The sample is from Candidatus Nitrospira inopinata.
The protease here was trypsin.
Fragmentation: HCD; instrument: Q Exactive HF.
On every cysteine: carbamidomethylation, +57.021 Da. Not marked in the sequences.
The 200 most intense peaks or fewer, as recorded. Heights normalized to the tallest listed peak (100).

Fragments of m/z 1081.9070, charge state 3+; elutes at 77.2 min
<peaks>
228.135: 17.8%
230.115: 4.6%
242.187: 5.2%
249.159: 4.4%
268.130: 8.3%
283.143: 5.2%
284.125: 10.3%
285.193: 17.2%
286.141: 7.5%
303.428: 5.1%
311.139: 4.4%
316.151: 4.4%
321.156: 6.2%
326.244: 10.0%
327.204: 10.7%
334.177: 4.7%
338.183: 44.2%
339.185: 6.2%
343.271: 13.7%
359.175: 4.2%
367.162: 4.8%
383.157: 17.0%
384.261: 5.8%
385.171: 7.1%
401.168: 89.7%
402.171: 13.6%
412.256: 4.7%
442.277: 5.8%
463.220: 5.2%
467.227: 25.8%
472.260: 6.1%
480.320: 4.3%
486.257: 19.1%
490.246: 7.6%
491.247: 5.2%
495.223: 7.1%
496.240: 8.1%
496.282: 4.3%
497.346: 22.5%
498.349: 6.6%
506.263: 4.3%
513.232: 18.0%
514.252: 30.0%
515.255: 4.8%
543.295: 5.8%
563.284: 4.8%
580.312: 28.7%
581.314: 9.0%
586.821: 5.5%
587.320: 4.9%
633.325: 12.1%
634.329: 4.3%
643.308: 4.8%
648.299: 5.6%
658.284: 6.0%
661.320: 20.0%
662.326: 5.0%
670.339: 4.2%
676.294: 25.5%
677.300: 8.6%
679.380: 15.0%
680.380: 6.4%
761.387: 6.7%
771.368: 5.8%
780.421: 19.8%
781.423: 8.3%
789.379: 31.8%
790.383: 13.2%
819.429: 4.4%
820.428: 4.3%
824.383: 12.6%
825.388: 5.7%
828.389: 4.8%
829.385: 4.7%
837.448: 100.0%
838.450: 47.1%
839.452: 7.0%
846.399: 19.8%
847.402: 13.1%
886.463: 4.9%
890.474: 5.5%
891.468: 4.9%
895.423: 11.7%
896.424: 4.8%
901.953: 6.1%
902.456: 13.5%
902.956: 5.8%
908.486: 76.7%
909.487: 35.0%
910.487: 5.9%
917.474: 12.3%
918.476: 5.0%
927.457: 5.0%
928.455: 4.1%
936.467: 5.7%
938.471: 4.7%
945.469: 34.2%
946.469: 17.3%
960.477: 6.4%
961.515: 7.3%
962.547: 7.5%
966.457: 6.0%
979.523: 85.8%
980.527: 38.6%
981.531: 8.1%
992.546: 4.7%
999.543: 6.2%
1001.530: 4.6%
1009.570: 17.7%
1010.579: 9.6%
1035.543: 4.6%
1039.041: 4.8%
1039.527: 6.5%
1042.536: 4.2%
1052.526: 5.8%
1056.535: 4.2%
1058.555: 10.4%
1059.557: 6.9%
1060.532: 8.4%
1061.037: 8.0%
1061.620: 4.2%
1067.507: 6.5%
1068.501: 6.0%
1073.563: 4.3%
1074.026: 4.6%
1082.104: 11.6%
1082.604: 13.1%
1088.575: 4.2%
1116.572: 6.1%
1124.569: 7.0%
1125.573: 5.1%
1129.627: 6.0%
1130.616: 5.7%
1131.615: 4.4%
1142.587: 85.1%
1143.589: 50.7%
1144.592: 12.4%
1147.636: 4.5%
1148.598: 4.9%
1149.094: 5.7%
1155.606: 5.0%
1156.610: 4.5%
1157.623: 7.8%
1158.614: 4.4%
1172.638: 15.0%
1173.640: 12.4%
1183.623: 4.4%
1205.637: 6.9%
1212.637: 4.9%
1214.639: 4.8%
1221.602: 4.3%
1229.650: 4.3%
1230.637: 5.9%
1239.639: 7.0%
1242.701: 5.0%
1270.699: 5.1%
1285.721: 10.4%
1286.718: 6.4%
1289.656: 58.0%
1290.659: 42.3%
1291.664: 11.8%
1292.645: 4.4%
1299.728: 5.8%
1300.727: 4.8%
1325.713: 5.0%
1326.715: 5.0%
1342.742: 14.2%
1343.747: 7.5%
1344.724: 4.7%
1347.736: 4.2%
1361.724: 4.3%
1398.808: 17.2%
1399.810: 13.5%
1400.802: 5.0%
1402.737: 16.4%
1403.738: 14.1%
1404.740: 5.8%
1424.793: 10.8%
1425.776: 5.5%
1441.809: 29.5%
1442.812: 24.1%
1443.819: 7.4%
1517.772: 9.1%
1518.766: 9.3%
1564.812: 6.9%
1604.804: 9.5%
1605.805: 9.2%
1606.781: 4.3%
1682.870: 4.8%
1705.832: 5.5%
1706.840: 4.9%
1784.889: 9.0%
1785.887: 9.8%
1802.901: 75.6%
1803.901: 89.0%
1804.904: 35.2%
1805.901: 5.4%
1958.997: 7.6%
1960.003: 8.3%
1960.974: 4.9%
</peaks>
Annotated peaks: [(338.183, "y2"), (467.227, "y3"), (580.312, "y4"), (679.380, "y5"), (780.421, "y6"), (837.448, "y7"), (908.486, "y8"), (979.523, "y9"), (1142.587, "y10"), (1289.656, "y11"), (1402.737, "y12"), (1517.772, "y13"), (1604.804, "y14"), (1802.901, "y16"), (901.953, "y16++"), (1958.997, "y18"), (326.244, "b3"), (497.346, "b4"), (1009.570, "b9"), (1172.638, "b10"), (586.821, "b10++"), (1285.721, "b11"), (1342.742, "b12"), (1441.809, "b13"), (321.156, "y2-NH3"), (563.284, "y4-NH3"), (890.474, "y8-H2O"), (961.515, "y9-H2O"), (1124.569, "y10-H2O"), (1784.889, "y16-H2O"), (480.320, "b4-NH3"), (992.546, "b9-NH3"), (496.282, "b9-H2O++"), (1155.606, "b10-NH3"), (1325.713, "b12-NH3"), (1424.793, "b13-NH3"), (230.115, "int TQ"), (268.130, "int PTS-H2O"), (283.143, "int FY-CO"), (284.125, "int PGE"), (285.193, "int LK(carb)"), (286.141, "int PTS"), (311.139, "int FY"), (316.151, "int SDL"), (334.177, "int YIG"), (384.261, "int VLK(carb)"), (385.171, "int PGET"), (401.168, "int PTSD"), (463.220, "int SDLF"), (506.263, "int TQYI"), (513.232, "int PGETQ"), (514.252, "int PTSDL"), (661.320, "int PTSDLF"), (676.294, "int PGETQY"), (339.185, "y2 M+1"), (402.171, "int PTSD M+1"), (498.349, "b4 M+1"), (515.255, "int PTSDL M+1"), (581.314, "y4 M+1"), (587.320, "b10++ M+1"), (662.326, "int PTSDLF M+1"), (677.300, "int PGETQY M+1"), (680.380, "y5 M+1"), (781.423, "y6 M+1"), (838.450, "y7 M+1"), (839.452, "y7 M+2"), (909.487, "y8 M+1"), (910.487, "y8 M+2"), (980.527, "y9 M+1"), (981.531, "y9 M+2"), (1010.579, "b9 M+1"), (1125.573, "y10-H2O M+1"), (1143.589, "y10 M+1"), (1144.592, "y10 M+2"), (1156.610, "b10-NH3 M+1"), (1173.640, "b10 M+1"), (1286.718, "b11 M+1"), (1290.659, "y11 M+1"), (1291.664, "y11 M+2"), (1326.715, "b12-NH3 M+1"), (1343.747, "b12 M+1"), (1403.738, "y12 M+1"), (1404.740, "y12 M+2"), (1442.812, "b13 M+1"), (1443.819, "b13 M+2"), (1518.766, "y13 M+1"), (1605.805, "y14 M+1"), (1785.887, "y16-H2O M+1"), (1803.901, "y16 M+1"), (1804.904, "y16 M+2"), (1805.901, "y16 M+3"), (1960.003, "y18 M+1")]
Best candidate: LVLK(carb)PGETQYIGVPTSDLFYAAGTVLEYR
Confidence: 0.90
Theoretical neutral mass: 3242.6863 Da
Precursor error: +4.0 ppm
Share of listed intensity explained: 68%
Bonds covered: 20 of 28
Observed mass: 3242.699 Da
Residues whose order the peaks leave open: L1-L3, P5-Q9, P14-T15, Y28-R29